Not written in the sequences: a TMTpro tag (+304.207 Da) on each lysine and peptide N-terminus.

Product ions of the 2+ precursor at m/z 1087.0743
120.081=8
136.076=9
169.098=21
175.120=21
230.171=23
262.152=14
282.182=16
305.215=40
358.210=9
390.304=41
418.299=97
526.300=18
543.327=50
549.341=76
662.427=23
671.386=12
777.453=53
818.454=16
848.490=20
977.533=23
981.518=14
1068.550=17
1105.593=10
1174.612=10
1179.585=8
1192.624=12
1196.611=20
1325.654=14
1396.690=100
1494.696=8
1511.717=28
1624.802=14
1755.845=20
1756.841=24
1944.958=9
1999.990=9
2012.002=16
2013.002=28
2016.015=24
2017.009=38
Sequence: LMIDAEQSYFQPAISR (99%)
Molecular formula: C91[13C]7H154N22[15N]2O29S | Matched intensity: 86% | Cleavages seen: 13 of 15 | From protein: Proline dehydrogenase 1, mitochondrial (Prodh, Q9WU79) | Location: 376-391 | Protein's organism: Mus musculus | Observed mass: 2172.134 Da | Order not shown by the fragments: P12-I14
Fragment matches: 120.08 imm F | 136.08 imm Y | 169.10 PA internal | 175.12 y1 | 262.15 y2 | 282.18 PAI internal | 305.22 cleaved tag | 358.21 y3-NH3 | 390.30 a1 | 418.30 b1 | 526.30 y5-NH3 | 543.33 y5 | 549.34 b2 | 662.43 b3 | 671.39 y6 | 777.45 b4 | 818.45 y7 | 848.49 b5 | 977.53 b6 | 981.52 y8 | 1068.55 y9 | 1105.59 b7 | 1174.61 b8-H2O | 1179.59 y10-NH3 | 1192.62 b8 | 1196.61 y10 | 1325.65 y11 | 1396.69 y12 | 1494.70 y13-NH3 | 1511.72 y13 | 1624.80 y14 | 1755.85 y15 | 1756.84 y15 13C

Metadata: Species of origin: Mus musculus. The study examines how protein solubility (the insoluble proteome) changes in mouse white adipose tissue with aging. Soluble and insoluble tissue fractions were labeled with 18-plex TMT, pooled into one mix, and analyzed as a series of basic pH reverse phase fractions. The proteins were cleaved with trypsin. Precursors were fragmented using HCD; instrument: Q Exactive HF.